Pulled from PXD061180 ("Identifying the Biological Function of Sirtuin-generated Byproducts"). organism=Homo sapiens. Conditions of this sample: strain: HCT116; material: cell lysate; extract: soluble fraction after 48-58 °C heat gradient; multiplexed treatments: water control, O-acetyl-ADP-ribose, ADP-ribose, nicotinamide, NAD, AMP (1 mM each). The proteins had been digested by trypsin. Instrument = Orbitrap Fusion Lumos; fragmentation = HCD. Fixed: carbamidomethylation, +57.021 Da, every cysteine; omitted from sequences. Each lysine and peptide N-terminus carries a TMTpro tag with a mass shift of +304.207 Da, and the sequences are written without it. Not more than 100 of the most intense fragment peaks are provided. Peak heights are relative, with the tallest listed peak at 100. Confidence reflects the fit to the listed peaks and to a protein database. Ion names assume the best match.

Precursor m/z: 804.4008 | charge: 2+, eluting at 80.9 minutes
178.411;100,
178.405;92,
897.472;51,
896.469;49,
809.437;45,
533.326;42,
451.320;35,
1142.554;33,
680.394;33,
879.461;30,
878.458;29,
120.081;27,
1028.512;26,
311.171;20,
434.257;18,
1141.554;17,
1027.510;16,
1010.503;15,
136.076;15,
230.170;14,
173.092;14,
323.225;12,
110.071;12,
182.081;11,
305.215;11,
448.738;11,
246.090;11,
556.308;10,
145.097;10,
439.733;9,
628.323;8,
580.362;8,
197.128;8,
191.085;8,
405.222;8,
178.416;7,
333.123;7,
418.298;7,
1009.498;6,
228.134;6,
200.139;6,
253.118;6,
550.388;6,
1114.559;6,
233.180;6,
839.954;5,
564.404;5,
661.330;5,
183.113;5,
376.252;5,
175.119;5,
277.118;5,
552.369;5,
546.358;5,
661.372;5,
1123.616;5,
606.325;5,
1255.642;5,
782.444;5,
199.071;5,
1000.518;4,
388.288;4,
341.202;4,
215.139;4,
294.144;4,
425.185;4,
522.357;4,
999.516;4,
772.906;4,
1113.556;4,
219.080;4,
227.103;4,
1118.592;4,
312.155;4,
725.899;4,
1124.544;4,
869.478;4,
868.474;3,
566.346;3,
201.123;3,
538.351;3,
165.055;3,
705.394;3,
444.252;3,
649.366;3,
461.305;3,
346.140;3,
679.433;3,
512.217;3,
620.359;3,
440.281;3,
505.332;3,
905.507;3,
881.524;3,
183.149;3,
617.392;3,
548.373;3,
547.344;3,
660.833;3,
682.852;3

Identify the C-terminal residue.
Tyrosine [Y].

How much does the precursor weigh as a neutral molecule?
1606.787 Da [(m/z − 1.00728) × 2].

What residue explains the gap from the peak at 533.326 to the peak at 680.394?
The residue matching the gap of 147.068 is phenylalanine (F), residue mass 147.068.

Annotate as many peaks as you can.
y1 182.081; y2 253.118; b1 434.257; b2 533.326; b3 680.394; b4 809.437; b5 896.469; b6 1027.510; b7 1141.554; b5-H2O 878.458; b6-H2O 1009.498; a2 505.332; a5 868.474; a6 999.516; a7 1113.556; SMN internal 333.123; imm(F) 120.081; imm(Y) 136.076; whole tag 305.215; a5 isotope 869.478; b5-H2O isotope 879.461; b5 isotope 897.472; a6 isotope 1000.518

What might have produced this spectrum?
EVFESMNLTAY
Confidence in the match: firm

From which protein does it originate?
AMP deaminase 2 (AMPD2, Q01433), residues 404 to 414.

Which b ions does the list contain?
b1, b2, b3, b4, b5, b6 and b7.

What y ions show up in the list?
y1 and y2.